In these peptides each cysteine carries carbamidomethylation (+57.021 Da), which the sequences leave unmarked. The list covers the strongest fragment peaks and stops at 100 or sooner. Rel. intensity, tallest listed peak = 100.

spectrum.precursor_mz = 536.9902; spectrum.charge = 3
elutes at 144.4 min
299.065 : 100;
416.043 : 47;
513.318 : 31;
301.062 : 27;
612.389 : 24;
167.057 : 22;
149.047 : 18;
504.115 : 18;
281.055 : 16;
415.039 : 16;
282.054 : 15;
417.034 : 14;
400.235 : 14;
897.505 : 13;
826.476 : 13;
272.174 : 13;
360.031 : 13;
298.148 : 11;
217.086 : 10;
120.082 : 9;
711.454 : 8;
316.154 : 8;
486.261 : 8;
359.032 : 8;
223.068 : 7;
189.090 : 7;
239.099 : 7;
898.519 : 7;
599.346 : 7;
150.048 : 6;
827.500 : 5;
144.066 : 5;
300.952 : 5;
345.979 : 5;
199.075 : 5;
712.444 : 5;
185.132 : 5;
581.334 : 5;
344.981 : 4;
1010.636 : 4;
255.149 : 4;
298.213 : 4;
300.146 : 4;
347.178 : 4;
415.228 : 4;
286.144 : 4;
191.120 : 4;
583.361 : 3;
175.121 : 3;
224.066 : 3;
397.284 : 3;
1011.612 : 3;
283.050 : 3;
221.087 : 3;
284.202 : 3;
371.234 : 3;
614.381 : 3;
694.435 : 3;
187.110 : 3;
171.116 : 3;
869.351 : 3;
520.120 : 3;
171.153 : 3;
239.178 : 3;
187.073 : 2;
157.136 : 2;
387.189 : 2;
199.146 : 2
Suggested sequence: DTVVALLADVVLQPR
Probability: 99%
Lower-ranked matches: none found
Molecular formula: C72H125N19O22
Precursor error: +15.0 ppm
Explained intensity: 28%
Bond coverage: 12 of 14
Termini: one end was not made by the enzyme
Peak identities: 175.121 -> y1 | 272.174 -> y2 | 400.235 -> y3 | 513.318 -> y4 | 612.389 -> y5 | 711.454 -> y6 | 826.476 -> y7 | 217.086 -> b2 | 316.154 -> b3 | 415.228 -> b4 | 486.261 -> b5 | 599.346 -> b6 | 255.149 -> y2-NH3 | 694.435 -> y6-NH3 | 199.075 -> b2-H2O | 581.334 -> b6-H2O | 189.090 -> a2 | 284.202 -> int. VAL | 286.144 -> int. ADV | 298.213 -> int. ALL | 371.234 -> int. TVVA | 397.284 -> int. VALL

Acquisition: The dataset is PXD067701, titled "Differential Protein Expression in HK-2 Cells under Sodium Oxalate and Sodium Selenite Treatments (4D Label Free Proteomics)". Origin (species): Homo sapiens. Protease: trypsin. Precursors were fragmented using HCD; instrument: Q Exactive.